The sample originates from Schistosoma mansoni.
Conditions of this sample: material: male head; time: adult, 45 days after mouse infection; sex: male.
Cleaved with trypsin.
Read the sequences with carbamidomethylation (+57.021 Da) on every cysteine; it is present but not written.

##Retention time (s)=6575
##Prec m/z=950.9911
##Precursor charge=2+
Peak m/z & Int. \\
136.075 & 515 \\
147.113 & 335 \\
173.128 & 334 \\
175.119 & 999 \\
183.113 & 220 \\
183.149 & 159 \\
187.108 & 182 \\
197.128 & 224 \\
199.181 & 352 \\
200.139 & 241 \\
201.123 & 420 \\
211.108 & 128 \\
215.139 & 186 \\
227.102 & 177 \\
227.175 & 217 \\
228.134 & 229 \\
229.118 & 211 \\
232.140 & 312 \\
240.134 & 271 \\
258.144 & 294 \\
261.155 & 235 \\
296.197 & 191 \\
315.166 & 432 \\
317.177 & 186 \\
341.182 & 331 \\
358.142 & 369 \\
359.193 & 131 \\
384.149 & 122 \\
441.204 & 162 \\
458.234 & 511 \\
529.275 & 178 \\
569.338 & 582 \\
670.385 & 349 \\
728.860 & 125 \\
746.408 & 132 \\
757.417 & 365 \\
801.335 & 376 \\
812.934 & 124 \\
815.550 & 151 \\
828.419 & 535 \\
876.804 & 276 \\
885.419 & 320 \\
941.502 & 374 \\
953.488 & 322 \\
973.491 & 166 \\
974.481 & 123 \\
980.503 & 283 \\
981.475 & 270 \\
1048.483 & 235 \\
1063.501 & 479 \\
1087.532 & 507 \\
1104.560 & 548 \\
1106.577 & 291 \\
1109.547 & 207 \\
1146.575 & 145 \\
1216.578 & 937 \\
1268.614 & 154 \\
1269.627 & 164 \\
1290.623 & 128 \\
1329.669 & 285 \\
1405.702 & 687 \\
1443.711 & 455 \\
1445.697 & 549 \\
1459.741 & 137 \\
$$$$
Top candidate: GSLTVNIENSESPELVGR
Match probability: 0.90
Calculated mass: 1899.9538 Da | Error: +7.3 ppm | Matched intensity: 30% | Backbone bonds with an ion: 11 of 17 | Stretches of unproven order: G1-L3, S10-E11, P13-V16
Assigned peaks: y1 175.119; y2 232.140; b3-H2O 240.134; b3 258.144; int TVN 315.166; b4-H2O 341.182; b4 359.193; y6 670.385; y7 757.417; y9 973.491; y10 1087.532; y11 1216.578; y12 1329.669; y13 1443.711
Apparently also in the isolation window: EVM[Oxidation]EQYYIGEIAPADR/2 at m/z 950.44, with b2 229.118; y4 458.234; y5 529.275; y8 828.419; y9 941.502; y10 1104.560